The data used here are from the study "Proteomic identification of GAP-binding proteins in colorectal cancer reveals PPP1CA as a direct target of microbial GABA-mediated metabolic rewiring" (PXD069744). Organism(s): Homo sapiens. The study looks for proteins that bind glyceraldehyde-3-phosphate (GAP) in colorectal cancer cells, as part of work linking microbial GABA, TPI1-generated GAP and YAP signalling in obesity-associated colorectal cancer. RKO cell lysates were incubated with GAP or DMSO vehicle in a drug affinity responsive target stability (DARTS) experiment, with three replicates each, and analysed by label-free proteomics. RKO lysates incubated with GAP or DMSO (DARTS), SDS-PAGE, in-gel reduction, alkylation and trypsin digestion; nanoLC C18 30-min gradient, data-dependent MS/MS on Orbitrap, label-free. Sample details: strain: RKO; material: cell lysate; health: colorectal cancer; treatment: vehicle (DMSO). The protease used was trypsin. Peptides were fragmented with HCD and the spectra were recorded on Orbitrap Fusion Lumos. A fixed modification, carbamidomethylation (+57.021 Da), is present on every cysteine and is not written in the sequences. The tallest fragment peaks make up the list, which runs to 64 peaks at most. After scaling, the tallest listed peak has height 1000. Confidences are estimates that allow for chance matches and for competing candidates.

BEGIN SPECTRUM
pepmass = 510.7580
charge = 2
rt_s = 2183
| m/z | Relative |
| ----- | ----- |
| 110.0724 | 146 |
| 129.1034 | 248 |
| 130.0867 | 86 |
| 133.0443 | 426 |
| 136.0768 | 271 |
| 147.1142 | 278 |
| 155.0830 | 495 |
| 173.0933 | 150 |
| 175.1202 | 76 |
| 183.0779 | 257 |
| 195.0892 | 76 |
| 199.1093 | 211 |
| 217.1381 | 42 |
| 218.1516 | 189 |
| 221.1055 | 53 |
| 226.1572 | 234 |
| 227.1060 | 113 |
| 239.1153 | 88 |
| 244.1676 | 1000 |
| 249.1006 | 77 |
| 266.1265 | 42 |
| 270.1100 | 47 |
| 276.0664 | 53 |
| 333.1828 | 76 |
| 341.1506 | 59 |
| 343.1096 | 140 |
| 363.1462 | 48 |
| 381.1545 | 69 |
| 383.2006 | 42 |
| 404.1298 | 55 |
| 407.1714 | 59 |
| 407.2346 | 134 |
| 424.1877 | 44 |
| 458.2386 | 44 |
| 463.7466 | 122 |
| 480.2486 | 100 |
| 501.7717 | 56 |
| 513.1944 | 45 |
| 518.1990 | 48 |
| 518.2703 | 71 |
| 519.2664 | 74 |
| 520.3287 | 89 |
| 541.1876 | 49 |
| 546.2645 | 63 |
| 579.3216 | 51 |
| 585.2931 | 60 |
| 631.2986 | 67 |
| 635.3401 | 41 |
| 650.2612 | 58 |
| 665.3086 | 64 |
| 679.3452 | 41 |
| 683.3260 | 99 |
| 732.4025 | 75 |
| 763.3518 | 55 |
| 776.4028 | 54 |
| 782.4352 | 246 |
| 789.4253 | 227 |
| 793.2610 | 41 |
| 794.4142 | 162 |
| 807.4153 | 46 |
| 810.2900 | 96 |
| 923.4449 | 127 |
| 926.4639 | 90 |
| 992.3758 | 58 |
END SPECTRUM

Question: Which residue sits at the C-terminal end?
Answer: K, that is, lysine.

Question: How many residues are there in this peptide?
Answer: Its length is 9 residues.

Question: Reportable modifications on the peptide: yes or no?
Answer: No modification to report.

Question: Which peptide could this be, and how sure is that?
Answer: PENTVFDAK
Conf.: 99%

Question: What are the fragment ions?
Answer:
y1-H2O	129.1034
y1-NH3	130.0867
y1	147.1142
a2	199.1093
y2	218.1516
b2	227.1060
y3	333.1828
b3	341.1506
b4-H2O	424.1877
y4	480.2486
y5	579.3216
y7-H2O	776.4028
y7	794.4142
y8	923.4449

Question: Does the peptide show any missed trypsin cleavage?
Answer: None present.